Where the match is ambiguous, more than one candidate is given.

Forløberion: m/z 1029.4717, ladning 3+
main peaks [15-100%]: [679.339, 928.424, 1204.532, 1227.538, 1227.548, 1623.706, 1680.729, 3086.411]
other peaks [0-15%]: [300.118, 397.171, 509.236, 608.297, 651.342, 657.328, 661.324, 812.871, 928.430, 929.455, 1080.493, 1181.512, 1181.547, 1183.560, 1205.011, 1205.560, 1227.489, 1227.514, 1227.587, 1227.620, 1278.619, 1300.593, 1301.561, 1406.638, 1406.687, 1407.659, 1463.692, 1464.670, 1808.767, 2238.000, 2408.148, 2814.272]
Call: GLP[+15.9949]GPP[+15.9949]GAP[+15.9949]GPQGFQGPP[+15.9949]GEP[+15.9949]GEP[+15.9949]GGSGPMGPR
Match confidence: 30%
Precursor neutral mass: 3085.393 Da
Ions assigned:
  928.430 y10
  1227.538 y13
  1623.706 y17
  1680.729 y18
  1808.767 y19
  2238.000 y23
  1204.532 y25^2
  608.297 b7
  679.339 b8
  1278.619 b14
  1406.687 b15
  1463.692 b16
  661.324 b8-H2O
  651.342 a8
  300.118 internal P[+15.9949]GE
  397.171 internal PP[+15.9949]GE
  509.236 internal P[+15.9949]GPP[+15.9949]GA

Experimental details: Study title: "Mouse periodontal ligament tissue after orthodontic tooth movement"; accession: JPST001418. Taxon: Mus musculus. Digestion protease: trypsin. Data acquired on TripleTOF 5600.